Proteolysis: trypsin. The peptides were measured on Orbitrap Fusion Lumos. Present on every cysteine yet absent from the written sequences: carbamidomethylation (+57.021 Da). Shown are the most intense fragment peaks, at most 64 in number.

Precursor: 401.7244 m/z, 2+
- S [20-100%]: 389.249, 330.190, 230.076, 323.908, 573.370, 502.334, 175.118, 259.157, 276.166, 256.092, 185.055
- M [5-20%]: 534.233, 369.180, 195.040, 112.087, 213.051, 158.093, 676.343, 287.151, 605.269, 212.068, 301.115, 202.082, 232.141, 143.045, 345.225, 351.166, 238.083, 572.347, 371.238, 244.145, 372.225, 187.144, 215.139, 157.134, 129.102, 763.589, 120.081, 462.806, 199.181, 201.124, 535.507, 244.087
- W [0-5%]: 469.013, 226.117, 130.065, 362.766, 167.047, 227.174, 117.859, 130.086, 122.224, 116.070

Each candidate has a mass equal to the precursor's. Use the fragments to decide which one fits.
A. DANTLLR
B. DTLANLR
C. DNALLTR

C, DNALLTR. Per candidate, the matched b and y ions number 3 for A, 1 for B and 7 for C.

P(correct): 99%
Ions assigned: R-NH3 immonium (112.087) | y1-NH3 (158.093) | y1 (175.118) | int(LT-CO) (187.144) | int(LL-CO) (199.181) | a2 (202.082) | b2-H2O (212.068) | b2-NH3 (213.051) | int(LT) (215.139) | int(LL) (227.174) | b2 (230.076) | y2 (276.166) | b3 (301.115) | y3-H2O (371.238) | y3-NH3 (372.225) | y3 (389.249) | y4 (502.334) | y5 (573.370)